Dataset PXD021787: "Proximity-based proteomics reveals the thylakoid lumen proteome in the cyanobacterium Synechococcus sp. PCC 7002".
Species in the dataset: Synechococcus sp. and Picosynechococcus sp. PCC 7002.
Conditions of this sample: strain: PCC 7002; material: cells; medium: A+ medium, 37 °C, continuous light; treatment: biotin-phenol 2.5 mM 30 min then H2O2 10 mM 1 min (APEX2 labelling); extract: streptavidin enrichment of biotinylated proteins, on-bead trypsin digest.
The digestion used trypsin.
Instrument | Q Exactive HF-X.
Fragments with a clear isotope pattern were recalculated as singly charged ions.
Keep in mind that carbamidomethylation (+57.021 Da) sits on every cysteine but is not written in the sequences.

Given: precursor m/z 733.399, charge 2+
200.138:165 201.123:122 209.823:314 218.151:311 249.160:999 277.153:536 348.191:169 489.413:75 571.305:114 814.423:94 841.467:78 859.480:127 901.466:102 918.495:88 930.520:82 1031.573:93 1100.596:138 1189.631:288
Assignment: YLASTAAKEELAKA (90%)
Modifications: none | Calculated mass: 1464.7824 Da | Intensity explained: 80% | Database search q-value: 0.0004 | Neutral mass: 1464.783 Da
Annotation:
ion	m/z
y2-H2O	200.138
y2-NH3	201.123
y2	218.151
a2	249.160
b2	277.153
b3	348.191
y8-H2O	841.467
y8	859.480
y9	930.520
y10	1031.573
y11-H2O	1100.596
y12	1189.631